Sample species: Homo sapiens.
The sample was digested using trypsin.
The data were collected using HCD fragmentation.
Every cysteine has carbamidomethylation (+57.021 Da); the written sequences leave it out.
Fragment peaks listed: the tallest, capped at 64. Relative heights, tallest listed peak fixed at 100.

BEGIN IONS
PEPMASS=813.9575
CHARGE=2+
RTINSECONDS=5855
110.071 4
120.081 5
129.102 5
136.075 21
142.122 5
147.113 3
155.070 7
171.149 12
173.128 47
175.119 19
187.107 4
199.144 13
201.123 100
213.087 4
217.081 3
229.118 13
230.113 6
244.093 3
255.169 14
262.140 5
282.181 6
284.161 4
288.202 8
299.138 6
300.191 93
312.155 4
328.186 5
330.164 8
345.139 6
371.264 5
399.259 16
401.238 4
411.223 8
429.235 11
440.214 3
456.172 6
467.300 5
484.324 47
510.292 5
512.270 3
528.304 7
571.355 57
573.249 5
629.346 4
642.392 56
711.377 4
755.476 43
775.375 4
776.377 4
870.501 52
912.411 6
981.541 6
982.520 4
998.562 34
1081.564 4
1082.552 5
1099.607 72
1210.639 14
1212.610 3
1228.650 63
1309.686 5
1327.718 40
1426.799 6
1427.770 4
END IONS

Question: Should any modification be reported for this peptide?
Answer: No, there is none to report.

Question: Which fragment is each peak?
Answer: 171.149 = internal VV-CO, 173.128 = a2, 175.119 = y1, 199.144 = internal VV, 201.123 = b2, 229.118 = internal VE, 230.113 = internal TQ, 244.093 = internal QD, 282.181 = b3-H2O, 284.161 = internal SPV, 288.202 = y2, 300.191 = b3, 312.155 = internal VET-H2O, 328.186 = internal VVE, 330.164 = internal VET, 345.139 = internal TQD, 371.264 = a4, 399.259 = b4, 429.235 = internal VVET, 467.300 = y4-NH3, 484.324 = y4, 510.292 = b5-H2O, 528.304 = b5, 571.355 = y5, 629.346 = b6, 642.392 = y6, 755.476 = y7, 870.501 = y8, 981.541 = y9-NH3, 998.562 = y9, 1099.607 = y10, 1210.639 = y11-H2O, 1228.650 = y11, 1327.718 = y12, 1426.799 = y13

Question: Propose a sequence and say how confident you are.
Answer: SLVVETQDLASPVLR (0.99)

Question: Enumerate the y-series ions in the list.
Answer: y1, y2, y4, y5, y6, y7, y8, y9, y10, y11, y12 and y13.

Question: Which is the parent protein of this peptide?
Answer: Putative malate dehydrogenase 1B (MDH1B, Q5I0G3), residues 179 to 193.

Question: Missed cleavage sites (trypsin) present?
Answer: Count: 0.